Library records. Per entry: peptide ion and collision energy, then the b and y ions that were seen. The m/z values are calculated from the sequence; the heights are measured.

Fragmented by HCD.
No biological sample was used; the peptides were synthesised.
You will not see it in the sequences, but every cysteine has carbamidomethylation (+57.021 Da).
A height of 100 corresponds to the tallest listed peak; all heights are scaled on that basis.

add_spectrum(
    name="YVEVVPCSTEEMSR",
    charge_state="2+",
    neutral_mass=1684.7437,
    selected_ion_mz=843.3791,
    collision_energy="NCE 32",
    mz=[175.119,262.151,263.139,392.182,393.191,491.250,522.234,548.724,590.318,598.258,651.277,752.324,839.356,999.387,1096.440,1195.508,1294.577,1423.619,1424.607],
    intensity=[3,1,23,33,4,17,2,10,1,2,1,2,6,4,100,16,7,7,2],
    assignment=["y1","y2","b2","b3","y3","b4","y4","y9 2+","b5","y10 2+","y5","y6","y7","y8","y9","y10","y11","y12","b12"]
)

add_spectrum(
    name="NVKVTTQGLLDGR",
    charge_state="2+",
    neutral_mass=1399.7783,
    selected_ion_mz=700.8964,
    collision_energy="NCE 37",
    mz=[175.119,214.119,232.140,342.214,347.167,441.282,460.251,542.330,573.336,585.330,594.341,630.357,643.875,758.416,828.457,859.463,960.511,1059.579,1187.674],
    intensity=[8,15,61,7,8,19,4,1,3,1,19,19,3,11,1,26,100,69,27],
    assignment=["y1","b2","y2","b3","y3","b4","y4","b5","y5","b11 2+","y11 2+","y6","y12 2+","y7","b8","y8","y9","y10","y11"]
)

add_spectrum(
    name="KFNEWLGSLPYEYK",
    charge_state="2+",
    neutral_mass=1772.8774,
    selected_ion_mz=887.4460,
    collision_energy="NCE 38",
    mz=[147.113,276.171,310.176,390.214,438.224,439.219,481.740,519.256,602.282,668.340,699.335,705.336,812.419,818.420,875.441,899.451,956.472,962.473,1069.556,1075.557,1255.636,1335.673,1384.678,1498.721],
    intensity=[37,9,64,6,1,22,1,9,15,2,100,8,10,8,4,5,19,10,10,14,4,1,1,1],
    assignment=["y1","b2","y2","b3","b7 2+","y3","b8 2+","b4","y4","b11 2+","y5","b5","y6","b6","b7","y7","y8","b8","y9","b9","y10","b11","y11","y12"]
)

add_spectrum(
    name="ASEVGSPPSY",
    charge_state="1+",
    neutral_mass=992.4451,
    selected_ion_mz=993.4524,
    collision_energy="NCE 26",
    mz=[159.076,182.081,269.113,288.119,366.166,387.187,444.209,463.219,531.241,550.251,607.272,628.294,706.341,725.346,812.378,835.383],
    intensity=[1,1,1,1,2,1,1,100,1,4,2,2,1,1,2,1],
    assignment=["b2","y1","y2","b3","y3","b4","b5","y4","b6","y5","y6","b7","y7","b8","b9","y8"]
)

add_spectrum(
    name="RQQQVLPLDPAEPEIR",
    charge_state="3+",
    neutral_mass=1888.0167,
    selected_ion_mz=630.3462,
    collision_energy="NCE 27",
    mz=[175.119,271.146,288.203,320.680,377.222,406.219,425.748,463.733,514.298,541.284,568.801,625.343,640.353,643.341,714.378,753.437,811.431,926.458,963.573,1039.542,1078.600,1136.595],
    intensity=[6,13,9,18,10,47,6,6,25,19,36,5,51,13,10,100,85,28,10,8,39,42],
    assignment=["y1","b4 2+","y2","b5 2+","b6 2+","y7 2+","b7 2+","y8 2+","y4","b4","y10 2+","y11 2+","b5","y5","y6","b6","y7","y8","b8","y9","b9","y10"]
)

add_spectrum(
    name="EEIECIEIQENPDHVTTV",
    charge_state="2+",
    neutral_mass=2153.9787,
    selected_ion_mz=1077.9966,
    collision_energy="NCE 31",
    mz=[110.071,219.134,259.092,372.177,501.219,556.309,661.250,768.389,774.334,882.432,903.376,1011.474,1016.461,1139.533,1252.617,1381.659,1494.743,1654.774],
    intensity=[11,5,100,33,21,20,16,55,11,24,18,15,7,20,37,59,20,18],
    assignment=["Imm-H","y2","b2","b3","b4","y5","b5","y7","b6","y8","b7","y9","b8","y10","y11","y12","y13","y14"]
)

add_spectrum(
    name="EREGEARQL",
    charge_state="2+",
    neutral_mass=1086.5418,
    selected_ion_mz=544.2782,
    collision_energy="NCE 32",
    mz=[132.102,260.160,286.151,414.702,415.194,416.262,472.215,478.731,479.757,487.299,601.258,616.341,672.295,673.363,802.405],
    intensity=[6,5,12,53,22,5,4,42,100,48,46,8,15,29,44],
    assignment=["y1","y2","b2","b7 2+","b3","y3","b4","b8 2+","y8 2+","y4","b5","y5","b6","y6","y7"]
)

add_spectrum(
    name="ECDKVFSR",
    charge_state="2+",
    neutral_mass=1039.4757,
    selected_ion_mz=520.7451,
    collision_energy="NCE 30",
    mz=[175.119,262.151,267.105,290.081,318.695,376.208,405.107,409.219,456.224,508.288,533.202,632.271,636.383,751.410,866.371,911.440],
    intensity=[16,25,2,14,17,7,5,100,59,87,2,6,38,75,2,2],
    assignment=["y1","y2","b4 2+","b2","y5 2+","y6 2+","b3","y3","y7 2+","y4","b4","b5","y5","y6","b7","y7"]
)